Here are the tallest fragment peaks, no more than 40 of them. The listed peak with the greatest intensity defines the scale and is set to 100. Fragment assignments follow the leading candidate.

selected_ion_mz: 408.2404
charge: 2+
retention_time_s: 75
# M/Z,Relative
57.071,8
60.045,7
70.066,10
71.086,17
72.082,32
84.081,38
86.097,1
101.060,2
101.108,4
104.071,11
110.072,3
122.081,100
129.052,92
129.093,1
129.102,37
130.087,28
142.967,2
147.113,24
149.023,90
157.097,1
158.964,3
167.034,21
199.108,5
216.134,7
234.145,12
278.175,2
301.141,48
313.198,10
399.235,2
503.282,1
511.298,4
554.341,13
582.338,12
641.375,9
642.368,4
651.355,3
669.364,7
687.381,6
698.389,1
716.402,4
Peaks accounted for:
mz,ion
60.05,imm(S)
70.07,imm(P)
72.08,imm(V)
84.08,imm(K-NH3)
101.11,imm(K)
129.10,a2
130.09,y1-NH3
147.11,y1
157.10,b2
216.13,y2-H2O
234.15,y2
313.20,b3
399.24,parent-H2O++
503.28,y5
511.30,b5
554.34,a6
582.34,b6
641.38,y6-H2O
651.36,b7-H2O
669.36,b7
698.39,y7-H2O
716.40,y7
Leading candidate: VGRPTASK
Match probability: 99%
Other candidates: none in contention
Modifications: none; Calculated mass: 814.4661 Da; Precursor mass error: +0.2 ppm; Bond coverage: 6 of 7; Organism: Homo sapiens; Precursor neutral mass: 814.466 Da; Residues the ladder does not order: P4-T5

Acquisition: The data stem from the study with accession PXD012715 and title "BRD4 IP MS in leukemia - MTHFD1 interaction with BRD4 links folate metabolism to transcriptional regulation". Sample species: Homo sapiens. The protein sample was treated with trypsin for digestion. Fragmentation: HCD; instrument: Q Exactive.